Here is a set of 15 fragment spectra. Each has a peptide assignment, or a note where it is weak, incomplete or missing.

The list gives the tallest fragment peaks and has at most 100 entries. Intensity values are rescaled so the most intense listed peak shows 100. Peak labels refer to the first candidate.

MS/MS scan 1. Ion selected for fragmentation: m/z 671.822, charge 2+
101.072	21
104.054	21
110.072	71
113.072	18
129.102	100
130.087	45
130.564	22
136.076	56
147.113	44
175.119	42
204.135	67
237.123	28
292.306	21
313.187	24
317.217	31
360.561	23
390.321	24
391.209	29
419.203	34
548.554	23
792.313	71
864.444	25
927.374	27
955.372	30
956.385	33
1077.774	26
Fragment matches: y1 at 147.113 | y2 at 204.135 | y3 at 317.217 | b4 at 419.203 | b7 at 792.313 | b8 at 955.372 | y1-H2O at 129.102 | y1-NH3 at 130.087 | a4 at 391.209 | imm(Q) at 101.072 | imm(H) at 110.072 | imm(Y) at 136.076
Candidate: [-17.0265]-QLGHEEDYALGK - confident
Monoisotopic mass: 1341.6201 Da
Bonds covered: 6 of 11
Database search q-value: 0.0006

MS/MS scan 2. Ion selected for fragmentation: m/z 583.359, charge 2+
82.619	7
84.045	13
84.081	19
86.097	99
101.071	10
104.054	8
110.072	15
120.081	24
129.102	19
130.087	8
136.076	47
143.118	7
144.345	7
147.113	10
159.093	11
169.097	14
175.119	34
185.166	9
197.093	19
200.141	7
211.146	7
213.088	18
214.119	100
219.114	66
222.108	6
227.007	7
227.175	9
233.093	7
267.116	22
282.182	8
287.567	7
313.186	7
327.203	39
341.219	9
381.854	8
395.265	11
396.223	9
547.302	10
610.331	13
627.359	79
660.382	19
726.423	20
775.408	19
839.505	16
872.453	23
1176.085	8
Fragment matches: y1 at 175.119 | y7 at 627.359 | y8 at 726.423 | y9 at 839.505 | b2 at 214.119 | b3 at 327.203 | y7-NH3 at 610.331 | b2-NH3 at 197.093 | internal IL at 227.175 | internal NIL at 341.219 | internal PGAGL at 396.223 | imm(L/I) at 86.097
Candidate: VNILVPGAGLGR - fairly confident
Monoisotopic mass: 1164.6979 Da
Bonds covered: 5 of 11
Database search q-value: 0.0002

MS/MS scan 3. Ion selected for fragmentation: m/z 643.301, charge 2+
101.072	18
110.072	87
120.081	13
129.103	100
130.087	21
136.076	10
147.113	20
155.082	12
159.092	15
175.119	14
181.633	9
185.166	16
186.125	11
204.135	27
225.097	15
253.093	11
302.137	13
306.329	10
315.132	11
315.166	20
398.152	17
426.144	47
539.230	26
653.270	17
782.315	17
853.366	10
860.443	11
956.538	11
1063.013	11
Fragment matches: y1 at 147.113 | y2 at 204.135 | y8 at 860.443 | b3 at 426.144 | b4 at 539.230 | b5 at 653.270 | b6 at 782.315 | y1-H2O at 129.103 | y1-NH3 at 130.087 | y2-H2O at 186.125 | y3-NH3 at 315.166 | a3 at 398.152 | internal DH-CO at 225.097 | internal DH at 253.093 | internal EAT at 302.137 | internal NEA at 315.132 | imm(Q) at 101.072 | imm(H) at 110.072
Candidate: [+42.0106]-MDHLNEATQGK - confident
Monoisotopic mass: 1284.5769 Da
Bonds covered: 6 of 10
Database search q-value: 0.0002

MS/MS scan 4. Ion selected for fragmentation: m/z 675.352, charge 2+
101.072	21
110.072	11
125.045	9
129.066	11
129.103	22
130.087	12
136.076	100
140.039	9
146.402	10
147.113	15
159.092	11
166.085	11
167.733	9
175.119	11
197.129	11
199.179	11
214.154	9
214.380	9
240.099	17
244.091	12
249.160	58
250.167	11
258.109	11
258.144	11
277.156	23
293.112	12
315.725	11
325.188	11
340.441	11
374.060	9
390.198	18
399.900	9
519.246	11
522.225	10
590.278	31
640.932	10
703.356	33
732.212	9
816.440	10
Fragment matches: y1 at 147.113 | y3 at 390.198 | y4 at 519.246 | y5 at 590.278 | y6 at 703.356 | y7 at 816.440 | b2 at 277.156 | y1-H2O at 129.103 | y1-NH3 at 130.087 | y2-H2O at 258.144 | a2 at 249.160 | internal EQ-H2O at 240.099 | internal EN at 244.091 | internal EQ at 258.109 | internal YE at 293.112 | imm(Q) at 101.072 | imm(Y) at 136.076
Candidate: LYEQILAENEK - confident
Monoisotopic mass: 1348.6874 Da
Bonds covered: 7 of 10
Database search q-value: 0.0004

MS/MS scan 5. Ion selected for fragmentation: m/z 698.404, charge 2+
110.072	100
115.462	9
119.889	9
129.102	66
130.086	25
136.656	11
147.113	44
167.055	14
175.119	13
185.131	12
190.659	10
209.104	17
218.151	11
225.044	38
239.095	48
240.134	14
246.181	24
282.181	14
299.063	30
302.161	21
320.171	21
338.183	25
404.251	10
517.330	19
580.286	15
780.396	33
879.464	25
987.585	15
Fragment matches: y1 at 147.113 | y2 at 246.181 | y4 at 404.251 | y5 at 517.330 | y10 at 987.585 | b3 at 338.183 | b8 at 780.396 | b9 at 879.464 | y1-H2O at 129.102 | y1-NH3 at 130.086 | b3-H2O at 320.171 | internal HA at 209.104 | imm(H) at 110.072
Candidate: LSHANSAVVLSAVK - confident
Monoisotopic mass: 1394.7882 Da
Bonds covered: 7 of 13
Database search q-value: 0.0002

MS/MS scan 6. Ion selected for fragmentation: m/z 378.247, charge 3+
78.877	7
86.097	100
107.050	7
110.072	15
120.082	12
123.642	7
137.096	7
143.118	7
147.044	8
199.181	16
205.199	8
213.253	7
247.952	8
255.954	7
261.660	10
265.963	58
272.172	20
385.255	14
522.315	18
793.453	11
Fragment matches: y2 at 272.172 | y3 at 385.255 | y4 at 522.315 | y4²⁺ at 261.660 | y7 at 793.453 | a2 at 199.181 | imm(L/I) at 86.097 | imm(H) at 110.072
Candidate: LLLGTLHLPR - fairly confident
Monoisotopic mass: 1131.7128 Da
Bonds covered: 4 of 9
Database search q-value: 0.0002

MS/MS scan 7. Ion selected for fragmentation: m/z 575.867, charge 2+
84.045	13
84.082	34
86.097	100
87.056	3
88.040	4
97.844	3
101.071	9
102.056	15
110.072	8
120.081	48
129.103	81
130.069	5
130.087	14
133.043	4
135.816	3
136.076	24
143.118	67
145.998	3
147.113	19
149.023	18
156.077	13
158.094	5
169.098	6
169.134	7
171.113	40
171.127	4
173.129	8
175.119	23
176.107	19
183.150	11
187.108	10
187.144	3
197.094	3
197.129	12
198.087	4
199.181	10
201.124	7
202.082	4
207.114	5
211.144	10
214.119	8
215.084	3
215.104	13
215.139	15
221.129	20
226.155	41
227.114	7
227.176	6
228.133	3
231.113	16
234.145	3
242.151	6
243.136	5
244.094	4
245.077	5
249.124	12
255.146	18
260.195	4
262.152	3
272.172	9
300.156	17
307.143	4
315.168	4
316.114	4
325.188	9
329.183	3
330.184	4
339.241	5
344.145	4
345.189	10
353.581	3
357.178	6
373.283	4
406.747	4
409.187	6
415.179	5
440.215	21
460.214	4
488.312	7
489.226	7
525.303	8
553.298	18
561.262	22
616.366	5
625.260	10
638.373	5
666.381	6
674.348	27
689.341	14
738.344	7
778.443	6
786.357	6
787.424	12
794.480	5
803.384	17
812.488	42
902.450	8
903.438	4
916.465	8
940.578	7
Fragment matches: y1 at 147.113 | y2 at 260.195 | y3 at 373.283 | y4 at 488.312 | y5 at 616.366 | y7 at 812.488 | y7²⁺ at 406.747 | y8 at 940.578 | b2 at 211.144 | b3 at 339.241 | b7 at 778.443 | y1-H2O at 129.103 | y1-NH3 at 130.087 | y7-H2O at 794.480 | a2 at 183.150 | imm(Q-NH3) at 84.045 | imm(K-NH3) at 84.082 | imm(L/I) at 86.097 | imm(D) at 88.040 | imm(Q) at 101.071
Candidate: LPKPVQDLIK - confident
Monoisotopic mass: 1149.7121 Da
Bonds covered: 7 of 9
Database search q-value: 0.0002

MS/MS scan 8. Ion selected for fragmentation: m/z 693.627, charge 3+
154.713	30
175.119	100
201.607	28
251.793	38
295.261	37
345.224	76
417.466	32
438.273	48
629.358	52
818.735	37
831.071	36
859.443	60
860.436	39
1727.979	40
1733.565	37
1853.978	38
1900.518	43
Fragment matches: y1 at 175.119 | y3 at 345.224 | y5 at 629.358 | y7 at 859.443
Candidate: ETHM[+15.9949]M[+15.9949]GNEEETEFHGLR - fairly confident
Monoisotopic mass: 2077.8470 Da
Bonds covered: 4 of 16
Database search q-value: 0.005

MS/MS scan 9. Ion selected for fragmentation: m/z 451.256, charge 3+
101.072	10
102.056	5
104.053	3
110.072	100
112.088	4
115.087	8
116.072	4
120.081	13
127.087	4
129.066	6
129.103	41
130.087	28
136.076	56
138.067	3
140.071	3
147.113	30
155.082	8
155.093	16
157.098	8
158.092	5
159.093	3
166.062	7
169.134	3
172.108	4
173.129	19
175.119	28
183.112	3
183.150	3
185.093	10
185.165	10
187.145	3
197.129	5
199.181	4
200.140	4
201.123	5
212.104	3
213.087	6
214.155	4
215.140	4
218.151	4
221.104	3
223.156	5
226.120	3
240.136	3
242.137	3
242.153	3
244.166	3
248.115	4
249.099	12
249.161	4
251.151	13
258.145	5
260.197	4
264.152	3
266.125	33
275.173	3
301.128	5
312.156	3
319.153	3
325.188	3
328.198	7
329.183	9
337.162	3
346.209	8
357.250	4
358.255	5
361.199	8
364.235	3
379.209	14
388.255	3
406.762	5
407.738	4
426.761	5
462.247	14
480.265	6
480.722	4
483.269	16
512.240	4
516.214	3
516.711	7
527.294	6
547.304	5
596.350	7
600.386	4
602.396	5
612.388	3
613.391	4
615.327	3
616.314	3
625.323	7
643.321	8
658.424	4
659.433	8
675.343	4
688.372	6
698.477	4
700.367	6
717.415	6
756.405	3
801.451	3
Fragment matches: y1 at 147.113 | y2 at 218.151 | y3 at 346.209 | y4 at 483.269 | y4²⁺ at 242.137 | y5 at 596.350 | y8³⁺ at 325.188 | b2 at 266.125 | b3 at 379.209 | b5 at 643.321 | b6 at 756.405 | y1-H2O at 129.103 | y1-NH3 at 130.087 | y2-H2O at 200.140 | y2-NH3 at 201.123 | y3-H2O at 328.198 | y3-NH3 at 329.183 | b2-H2O at 248.115 | b2-NH3 at 249.099 | b3-H2O at 361.199 | b4-H2O at 462.247 | a5 at 615.327 | internal IT-CO at 187.145 | internal IT-H2O at 197.129 | internal IT at 215.140 | internal IH-CO at 223.156 | internal IH at 251.151 | internal HQA at 337.162 | internal LIH at 364.235 | imm(Q) at 101.072 | imm(H) at 110.072 | imm(Y) at 136.076
Candidate: HQITYLIHQAK - confident
Monoisotopic mass: 1350.7408 Da
Bonds covered: 8 of 10
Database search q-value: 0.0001

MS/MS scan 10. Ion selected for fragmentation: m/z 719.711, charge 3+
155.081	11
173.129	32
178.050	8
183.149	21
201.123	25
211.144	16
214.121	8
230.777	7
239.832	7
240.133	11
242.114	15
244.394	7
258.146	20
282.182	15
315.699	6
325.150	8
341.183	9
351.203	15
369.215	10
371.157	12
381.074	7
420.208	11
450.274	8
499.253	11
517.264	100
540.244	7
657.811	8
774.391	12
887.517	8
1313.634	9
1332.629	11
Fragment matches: y4 at 420.208 | y5 at 517.264 | y8 at 774.391 | b2 at 201.123 | b3 at 258.146 | y5-H2O at 499.253 | y14-H2O at 1313.634 | y14-NH3²⁺ at 657.811 | b3-H2O at 240.133 | b4-H2O at 341.183 | a2 at 173.129 | internal PG at 155.081 | internal PI-CO at 183.149 | internal PI at 211.144 | internal PGS at 242.114 | internal PIA at 282.182 | internal GTPI at 369.215 | internal PGSE at 371.157
Candidate: TVGTPIASVPGSTNTGTVPGSEK - tentative

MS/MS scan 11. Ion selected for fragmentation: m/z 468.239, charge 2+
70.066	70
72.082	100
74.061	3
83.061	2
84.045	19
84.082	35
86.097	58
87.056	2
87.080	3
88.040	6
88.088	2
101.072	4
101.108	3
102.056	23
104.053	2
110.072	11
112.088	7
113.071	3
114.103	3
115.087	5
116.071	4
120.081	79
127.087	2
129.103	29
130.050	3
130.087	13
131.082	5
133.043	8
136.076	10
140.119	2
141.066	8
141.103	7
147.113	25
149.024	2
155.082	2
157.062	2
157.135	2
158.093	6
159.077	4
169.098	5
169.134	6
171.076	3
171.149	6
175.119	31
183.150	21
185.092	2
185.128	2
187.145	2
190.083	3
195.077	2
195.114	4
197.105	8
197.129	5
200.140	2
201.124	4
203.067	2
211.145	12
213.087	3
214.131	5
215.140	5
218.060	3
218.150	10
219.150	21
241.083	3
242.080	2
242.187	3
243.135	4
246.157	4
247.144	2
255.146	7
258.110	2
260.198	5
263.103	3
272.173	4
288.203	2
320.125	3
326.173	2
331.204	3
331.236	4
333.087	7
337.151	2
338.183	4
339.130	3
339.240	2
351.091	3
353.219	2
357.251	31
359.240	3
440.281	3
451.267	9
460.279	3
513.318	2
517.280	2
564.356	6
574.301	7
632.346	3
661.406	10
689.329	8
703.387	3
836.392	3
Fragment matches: y1 at 147.113 | y2 at 260.198 | y3 at 357.251 | y4 at 517.280 | y5 at 574.301 | y6 at 689.329 | y7 at 836.392 | b2 at 247.144 | y1-H2O at 129.103 | y1-NH3 at 130.087 | y2-H2O at 242.187 | y3-H2O at 339.240 | a2 at 219.150 | internal PL-CO at 183.150 | internal PL at 211.145 | internal GC[+57.0215] at 218.060 | internal FD at 263.103 | internal FDG at 320.125 | internal DGC[+57.0215] at 333.087 | imm(P) at 70.066 | imm(V) at 72.082 | imm(K-NH3) at 84.082 | imm(L/I) at 86.097 | imm(D) at 88.040 | imm(K) at 101.108 | imm(F) at 120.081 | imm(C(cam)) at 133.043
Candidate: VFDGC[+57.0215]PLK - confident
Monoisotopic mass: 934.4582 Da
Bonds covered: 7 of 7
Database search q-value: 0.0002

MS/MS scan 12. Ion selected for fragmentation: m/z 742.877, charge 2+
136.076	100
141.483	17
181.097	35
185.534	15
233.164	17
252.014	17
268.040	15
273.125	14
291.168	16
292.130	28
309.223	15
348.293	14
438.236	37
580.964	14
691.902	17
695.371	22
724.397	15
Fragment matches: y3 at 291.168 | y4 at 438.236 | y7 at 695.371 | b2 at 292.130 | imm(Y) at 136.076
Candidate: YQQLEGAGTVFGSK - fairly confident
Monoisotopic mass: 1483.7307 Da
Bonds covered: 4 of 13
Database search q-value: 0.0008

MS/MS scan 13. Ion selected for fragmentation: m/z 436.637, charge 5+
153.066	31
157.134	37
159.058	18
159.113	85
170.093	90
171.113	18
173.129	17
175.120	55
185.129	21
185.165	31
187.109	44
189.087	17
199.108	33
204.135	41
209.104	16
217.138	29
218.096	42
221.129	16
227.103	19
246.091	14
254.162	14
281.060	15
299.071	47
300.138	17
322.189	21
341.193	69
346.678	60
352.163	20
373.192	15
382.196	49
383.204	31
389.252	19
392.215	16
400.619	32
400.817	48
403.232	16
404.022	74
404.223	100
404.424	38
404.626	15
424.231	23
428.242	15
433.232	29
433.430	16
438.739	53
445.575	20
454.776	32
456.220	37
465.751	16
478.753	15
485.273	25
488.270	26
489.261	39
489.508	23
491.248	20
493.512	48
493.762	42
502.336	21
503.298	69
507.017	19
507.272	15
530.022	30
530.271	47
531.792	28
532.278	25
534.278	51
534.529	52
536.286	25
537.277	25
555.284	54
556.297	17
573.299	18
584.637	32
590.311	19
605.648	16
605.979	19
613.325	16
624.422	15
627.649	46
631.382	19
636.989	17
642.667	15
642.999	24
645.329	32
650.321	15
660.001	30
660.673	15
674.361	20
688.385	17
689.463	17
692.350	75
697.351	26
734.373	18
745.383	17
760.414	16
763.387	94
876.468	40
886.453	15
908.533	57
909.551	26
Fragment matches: y2 at 204.135 | y3 at 341.193 | y4 at 456.220 | y5 at 555.284 | y6 at 692.350 | y6²⁺ at 346.678 | y7 at 763.387 | y7²⁺ at 382.196 | y9²⁺ at 488.270 | y10²⁺ at 531.792 | y2-NH3 at 187.109 | y5-H2O at 537.277 | y7-H2O at 745.383 | y7-H2O²⁺ at 373.192 | precursor-NH3⁵⁺ at 433.232 | internal HVD at 352.163 | precursor-NH3⁵⁺ M+1 at 433.430
Candidate: FPVENIRNFSIVAHVDHGK - fairly confident
Monoisotopic mass: 2178.1334 Da
Bonds covered: 8 of 18
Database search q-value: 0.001

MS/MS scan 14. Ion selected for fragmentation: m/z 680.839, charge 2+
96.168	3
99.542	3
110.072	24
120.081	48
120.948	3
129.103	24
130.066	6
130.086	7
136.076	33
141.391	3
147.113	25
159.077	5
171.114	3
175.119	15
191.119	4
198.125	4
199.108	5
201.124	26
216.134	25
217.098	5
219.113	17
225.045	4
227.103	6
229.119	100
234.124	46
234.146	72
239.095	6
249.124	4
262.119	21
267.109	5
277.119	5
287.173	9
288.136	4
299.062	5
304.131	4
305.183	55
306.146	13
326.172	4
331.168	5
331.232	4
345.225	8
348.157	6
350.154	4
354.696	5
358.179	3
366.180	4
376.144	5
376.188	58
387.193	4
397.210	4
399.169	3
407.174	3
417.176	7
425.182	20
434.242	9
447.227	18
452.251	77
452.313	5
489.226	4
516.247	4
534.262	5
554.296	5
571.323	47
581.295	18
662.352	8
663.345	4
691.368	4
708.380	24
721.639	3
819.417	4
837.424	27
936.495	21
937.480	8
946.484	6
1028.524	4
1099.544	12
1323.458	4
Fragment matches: y1 at 175.119 | y3 at 345.225 | y5 at 571.323 | y6 at 708.380 | y6²⁺ at 354.696 | y7 at 837.424 | y8 at 936.495 | b2 at 262.119 | b3 at 425.182 | y5-NH3 at 554.296 | y7-H2O at 819.417 | b3-H2O at 407.174 | a2 at 234.124 | internal PEV at 326.172 | internal VEH at 366.180 | internal PEVA at 397.210 | imm(H) at 110.072 | imm(F) at 120.081 | imm(Y) at 136.076
Candidate: NFYVEHPEVAR - confident
Monoisotopic mass: 1359.6571 Da
Bonds covered: 7 of 10
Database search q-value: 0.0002

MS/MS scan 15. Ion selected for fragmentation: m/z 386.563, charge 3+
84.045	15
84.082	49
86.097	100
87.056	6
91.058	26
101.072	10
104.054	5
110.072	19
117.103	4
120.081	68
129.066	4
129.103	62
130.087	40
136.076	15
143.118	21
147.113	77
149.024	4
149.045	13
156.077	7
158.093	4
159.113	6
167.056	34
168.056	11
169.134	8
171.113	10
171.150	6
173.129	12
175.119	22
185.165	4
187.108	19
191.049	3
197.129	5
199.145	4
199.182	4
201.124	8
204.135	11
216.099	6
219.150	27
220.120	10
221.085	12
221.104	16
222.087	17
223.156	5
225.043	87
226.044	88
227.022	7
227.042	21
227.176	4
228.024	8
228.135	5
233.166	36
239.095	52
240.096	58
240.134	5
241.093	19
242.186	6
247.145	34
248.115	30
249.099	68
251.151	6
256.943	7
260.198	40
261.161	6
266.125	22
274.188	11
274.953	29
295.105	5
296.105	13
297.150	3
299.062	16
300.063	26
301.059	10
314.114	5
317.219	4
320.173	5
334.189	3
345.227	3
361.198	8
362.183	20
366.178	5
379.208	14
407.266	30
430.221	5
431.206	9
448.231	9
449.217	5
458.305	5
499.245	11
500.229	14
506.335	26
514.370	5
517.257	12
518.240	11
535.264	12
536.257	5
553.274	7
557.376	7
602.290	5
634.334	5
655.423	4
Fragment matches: y1 at 147.113 | y2 at 260.198 | y3 at 407.266 | y3²⁺ at 204.135 | y4 at 506.335 | b2 at 266.125 | b3 at 379.208 | b5 at 553.274 | y1-H2O at 129.103 | y1-NH3 at 130.087 | y2-H2O at 242.186 | b2-H2O at 248.115 | b2-NH3 at 249.099 | b3-H2O at 361.198 | b3-NH3 at 362.183 | b4-H2O at 448.231 | b4-NH3 at 449.217 | b5-H2O at 535.264 | b6-H2O at 634.334 | a1 at 101.072 | imm(Q-NH3) at 84.045 | imm(K-NH3) at 84.082 | imm(L/I) at 86.097 | imm(H) at 110.072 | imm(F) at 120.081
Candidate: QHLSSVVFIK - confident
Monoisotopic mass: 1156.6604 Da
Bonds covered: 7 of 9
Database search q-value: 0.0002

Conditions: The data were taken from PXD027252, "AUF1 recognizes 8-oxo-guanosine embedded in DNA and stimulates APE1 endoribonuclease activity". The sample material stems from Homo sapiens. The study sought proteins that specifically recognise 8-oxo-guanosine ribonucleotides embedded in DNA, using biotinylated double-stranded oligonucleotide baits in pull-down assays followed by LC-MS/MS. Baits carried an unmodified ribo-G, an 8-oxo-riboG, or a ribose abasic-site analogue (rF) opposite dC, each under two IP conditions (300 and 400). Experimental condition: treatment: bait: dsDNA with 8-oxo-riboG. Proteins were subjected to digestion with trypsin. Data were collected with HCD fragmentation on Q Exactive.